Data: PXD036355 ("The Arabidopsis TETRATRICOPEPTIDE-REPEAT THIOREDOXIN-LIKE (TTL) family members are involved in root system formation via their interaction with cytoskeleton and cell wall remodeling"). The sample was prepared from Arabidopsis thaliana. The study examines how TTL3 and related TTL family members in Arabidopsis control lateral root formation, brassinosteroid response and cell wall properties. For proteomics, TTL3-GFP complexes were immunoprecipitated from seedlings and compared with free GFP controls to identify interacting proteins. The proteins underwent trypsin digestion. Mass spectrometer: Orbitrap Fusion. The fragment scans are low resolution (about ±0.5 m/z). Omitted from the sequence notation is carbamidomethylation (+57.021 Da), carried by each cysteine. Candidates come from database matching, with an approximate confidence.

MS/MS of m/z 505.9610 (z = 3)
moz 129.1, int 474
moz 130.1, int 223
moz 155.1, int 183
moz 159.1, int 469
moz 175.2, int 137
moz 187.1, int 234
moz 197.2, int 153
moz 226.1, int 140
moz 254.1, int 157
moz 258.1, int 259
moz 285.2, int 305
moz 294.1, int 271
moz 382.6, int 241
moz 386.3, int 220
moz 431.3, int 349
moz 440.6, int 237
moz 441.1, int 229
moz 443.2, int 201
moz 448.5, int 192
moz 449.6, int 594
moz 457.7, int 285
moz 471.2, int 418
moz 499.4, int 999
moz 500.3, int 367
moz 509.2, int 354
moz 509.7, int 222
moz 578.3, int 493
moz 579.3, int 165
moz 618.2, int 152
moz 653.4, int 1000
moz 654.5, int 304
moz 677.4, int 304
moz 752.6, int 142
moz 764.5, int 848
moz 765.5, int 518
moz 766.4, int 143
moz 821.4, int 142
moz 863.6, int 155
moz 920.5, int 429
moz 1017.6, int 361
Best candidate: KSVALPGVSVFHFK (very high, 99%)
PTMs: none | Formula: C73H114N18O17 | Calculated monoisotopic mass: 1514.8609 Da | Bonds covered: 9 of 13 | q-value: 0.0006 | Measured neutral mass: 1514.861 Da | Order not fixed by the main ion series: K1-A4, F13-K14
Explained peaks:
y(1)-18: 129.1
y(2): 294.1
b(4): 386.3
y(3): 431.3
b(5): 499.4
b(5)+i: 500.3
y(9)^2: 509.2
y(4): 578.3
y(4)+i: 579.3
b(7): 653.4
b(7)+i: 654.5
y(5): 677.4
b(8): 752.6
y(6): 764.5
y(6)+i: 765.5
y(7): 863.6
y(8): 920.5
y(9): 1017.6